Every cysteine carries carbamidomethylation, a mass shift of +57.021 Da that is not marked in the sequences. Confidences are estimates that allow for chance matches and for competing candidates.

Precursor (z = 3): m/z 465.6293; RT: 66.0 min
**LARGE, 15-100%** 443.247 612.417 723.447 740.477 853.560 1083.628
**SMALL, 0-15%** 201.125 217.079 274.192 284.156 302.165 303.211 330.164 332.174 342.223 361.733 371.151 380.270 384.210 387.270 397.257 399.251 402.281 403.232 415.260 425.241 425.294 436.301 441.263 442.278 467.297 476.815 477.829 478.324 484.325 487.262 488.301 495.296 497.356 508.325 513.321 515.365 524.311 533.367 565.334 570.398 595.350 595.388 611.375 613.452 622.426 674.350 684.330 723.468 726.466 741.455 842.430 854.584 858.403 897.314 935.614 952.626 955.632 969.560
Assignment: TDLIVIQPLVRK [confident]
Precursor mass error: +0.3 ppm
Matched intensity: 63%
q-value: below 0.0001
Taxon: Flavobacterium johnsoniae
Observed mass: 1393.866 Da
Order not fixed by the main ion series: T1-D2, R11-K12
Assignments:
mz,ion
303.211,y2
402.281,y3
515.365,y4
612.417,y5
740.477,y6
853.560,y7
952.626,y8
476.815,y8++
533.367,y9++
217.079,b2
330.164,b3
443.247,b4
497.356,y4-H2O
595.388,y5-NH3
723.447,y6-NH3
935.614,y8-NH3
425.241,b4-H2O
524.311,b5-H2O

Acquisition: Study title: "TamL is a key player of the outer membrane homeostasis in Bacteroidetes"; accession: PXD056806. The material is from Flavobacterium johnsoniae. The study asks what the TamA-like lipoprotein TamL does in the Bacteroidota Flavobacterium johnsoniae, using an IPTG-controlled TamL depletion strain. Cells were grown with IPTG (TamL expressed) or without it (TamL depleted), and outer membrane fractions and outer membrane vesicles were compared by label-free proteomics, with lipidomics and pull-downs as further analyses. Experimental condition: medium: CYE medium. The proteins had been digested by trypsin. MS used: timsTOF Pro.